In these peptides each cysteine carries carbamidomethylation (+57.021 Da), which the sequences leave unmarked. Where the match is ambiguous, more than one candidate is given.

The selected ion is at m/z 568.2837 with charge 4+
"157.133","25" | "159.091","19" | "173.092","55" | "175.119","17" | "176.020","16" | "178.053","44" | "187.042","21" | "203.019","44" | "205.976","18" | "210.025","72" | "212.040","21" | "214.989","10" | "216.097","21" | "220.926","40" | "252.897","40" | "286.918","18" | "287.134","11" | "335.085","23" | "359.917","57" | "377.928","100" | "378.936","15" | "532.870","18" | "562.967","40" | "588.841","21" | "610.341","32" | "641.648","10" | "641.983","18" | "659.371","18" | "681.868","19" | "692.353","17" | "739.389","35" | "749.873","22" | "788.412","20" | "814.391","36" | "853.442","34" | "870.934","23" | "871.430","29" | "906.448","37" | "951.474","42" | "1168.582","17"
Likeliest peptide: TAASQALEDSKSDIGWGHQIR
Confidence: 99%
Modifications: none | Elemental formula: C96H152N30O34 | Error: -1.3 ppm | Cleavages seen: 10 of 20 | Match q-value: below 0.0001 | Protein match: Peptide chain release factor 2 (prfB, E1JGJ8) | Position in protein: 303-323 | Protein's organism: Pseudomonas aeruginosa
Fragment matches: imm. W 159.091 | b(2) 173.092 | y(1) 175.119 | ASQ internal 287.134 | y(5) 610.341 | y(12)++ 692.353 | y(13)++ 749.873 | y(14)++ 814.391 | y(7) 853.442 | y(15)++ 870.934 | y(15)++ iso1 871.430 | y(16)++ 906.448 | y(10) 1168.582

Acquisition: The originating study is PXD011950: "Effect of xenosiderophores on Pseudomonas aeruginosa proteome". The sample under study is from Pseudomonas aeruginosa PAO1. The sample: strain: PAO1; material: cell lysate; medium: iron-starvation medium. Proteolysis: trypsin. Instrument for these spectra: Q Exactive.